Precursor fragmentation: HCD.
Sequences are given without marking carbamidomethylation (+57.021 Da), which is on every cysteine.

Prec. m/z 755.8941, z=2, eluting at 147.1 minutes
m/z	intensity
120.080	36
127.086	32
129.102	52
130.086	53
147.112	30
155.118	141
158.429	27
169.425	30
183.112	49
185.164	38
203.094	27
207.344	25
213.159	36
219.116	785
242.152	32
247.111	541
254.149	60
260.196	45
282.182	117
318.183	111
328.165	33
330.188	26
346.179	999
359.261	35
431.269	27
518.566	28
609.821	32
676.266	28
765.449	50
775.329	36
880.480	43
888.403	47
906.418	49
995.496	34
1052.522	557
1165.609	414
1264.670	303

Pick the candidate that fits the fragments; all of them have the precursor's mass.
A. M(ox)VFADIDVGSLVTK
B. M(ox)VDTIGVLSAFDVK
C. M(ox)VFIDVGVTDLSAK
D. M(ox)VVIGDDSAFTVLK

D, M(ox)VVIGDDSAFTVLK.

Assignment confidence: 0.99
Fragment matches: [(147.11, "y1"), (260.20, "y2"), (359.26, "y3"), (765.45, "y7"), (880.48, "y8"), (995.50, "y9"), (1052.52, "y10"), (1165.61, "y11"), (1264.67, "y12"), (247.11, "b2"), (346.18, "b3"), (129.10, "y1-18"), (130.09, "y1-17"), (183.11, "b2-64"), (282.18, "b3-64"), (328.17, "b3-18"), (219.12, "a2"), (318.18, "a3"), (185.16, "VI-28 internal"), (213.16, "VI internal"), (120.08, "imm. F")]